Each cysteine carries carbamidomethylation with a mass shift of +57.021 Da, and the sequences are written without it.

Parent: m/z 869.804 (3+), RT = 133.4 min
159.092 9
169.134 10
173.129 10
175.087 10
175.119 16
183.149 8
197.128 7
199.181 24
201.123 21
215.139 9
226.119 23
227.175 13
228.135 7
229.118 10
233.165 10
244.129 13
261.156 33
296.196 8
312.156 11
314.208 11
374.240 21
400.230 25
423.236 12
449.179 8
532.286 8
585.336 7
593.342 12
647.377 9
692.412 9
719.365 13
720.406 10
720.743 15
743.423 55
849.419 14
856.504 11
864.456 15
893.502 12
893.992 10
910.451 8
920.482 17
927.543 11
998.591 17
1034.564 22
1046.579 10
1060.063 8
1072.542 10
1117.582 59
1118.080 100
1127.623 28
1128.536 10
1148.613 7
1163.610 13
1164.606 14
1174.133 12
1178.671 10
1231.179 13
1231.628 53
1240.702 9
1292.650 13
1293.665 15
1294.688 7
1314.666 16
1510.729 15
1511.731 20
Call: FWDLRAPWIEPLRGPNGLDLNK
Confidence in the match: fairly confident, 90%
Modifications: none
Formula: C122H183N33O31
Calculated mass: 2606.3758 Da
Matched intensity: 33%
Backbone bonds with an ion: 6 of 21
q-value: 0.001
Residues the ladder does not order: F1-D3, L4-W8, I9-E10, P11-L18, N21-K22
Fragment annotation:
y2+ 261.156
y3+ 374.240
y12++ 647.377
y19+++ 720.406
b3+ 449.179
b8+ 1072.542
b10+ 1314.666
b18++ 1060.063
b19++ 1117.582
b20++ 1174.133
y2-NH3+ 244.129
y5-NH3+ 585.336
y9-NH3+ 910.451
y11-H2O+ 1178.671
imm(W) 159.092
y19+++ 13C 720.743
b19++ 13C 1118.080

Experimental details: Digestion of the proteins employed trypsin. For these measurements the instrument was Q Exactive.